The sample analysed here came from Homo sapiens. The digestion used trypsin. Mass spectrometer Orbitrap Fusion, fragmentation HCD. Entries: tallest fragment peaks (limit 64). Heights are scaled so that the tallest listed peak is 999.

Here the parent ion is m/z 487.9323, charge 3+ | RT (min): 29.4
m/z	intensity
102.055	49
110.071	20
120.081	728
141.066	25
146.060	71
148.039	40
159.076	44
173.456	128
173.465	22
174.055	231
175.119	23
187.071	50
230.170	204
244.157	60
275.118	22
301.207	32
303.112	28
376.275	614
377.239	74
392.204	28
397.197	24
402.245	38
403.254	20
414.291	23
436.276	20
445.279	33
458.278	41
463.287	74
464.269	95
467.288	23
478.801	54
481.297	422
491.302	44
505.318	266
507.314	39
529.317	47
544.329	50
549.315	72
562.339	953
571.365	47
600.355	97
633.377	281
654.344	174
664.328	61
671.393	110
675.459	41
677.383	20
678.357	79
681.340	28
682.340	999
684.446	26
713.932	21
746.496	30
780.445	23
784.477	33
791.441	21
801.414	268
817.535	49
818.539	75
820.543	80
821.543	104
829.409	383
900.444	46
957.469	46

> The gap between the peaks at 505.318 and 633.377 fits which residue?
The separation is 128.059, consistent with glutamine (Q) at residue mass 128.059.

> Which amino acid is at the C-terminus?
Lysine, i.e. K.

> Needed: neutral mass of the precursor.
Neutral mass = 3 × (m/z − 1.00728) = 1460.775 Da.

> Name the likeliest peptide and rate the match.
(tmt)-FSAM(ox)FQEK(tmt), probability 0.99

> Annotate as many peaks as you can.
682.34 -> b4 | 120.08 -> immonium F | 376.28 -> y1 | 829.41 -> b5 | 633.38 -> y3 | 801.41 -> a5 | 505.32 -> y2 | 230.17 -> tag ion | 654.34 -> a4 | 464.27 -> b2 | 377.24 -> b1 | 664.33 -> b4-H2O | 244.16 -> y2-H2O^2+ | 102.06 -> immonium E | 957.47 -> b6 | 159.08 -> int SA | 507.31 -> a3 | 141.07 -> int SA-H2O | 780.45 -> y4 | 436.28 -> a2

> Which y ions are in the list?
y1, y2, y3 and y4.

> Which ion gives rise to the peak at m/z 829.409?
The m/z 829.409 peak is b5, meaning the first 5 residues (FSAMF), charge 1+.

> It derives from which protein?
Apoptosis-stimulating of p53 protein 1 (PPP1R13B, Q96KQ4), residues 217 to 224.

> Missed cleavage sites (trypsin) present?
No missed cleavages.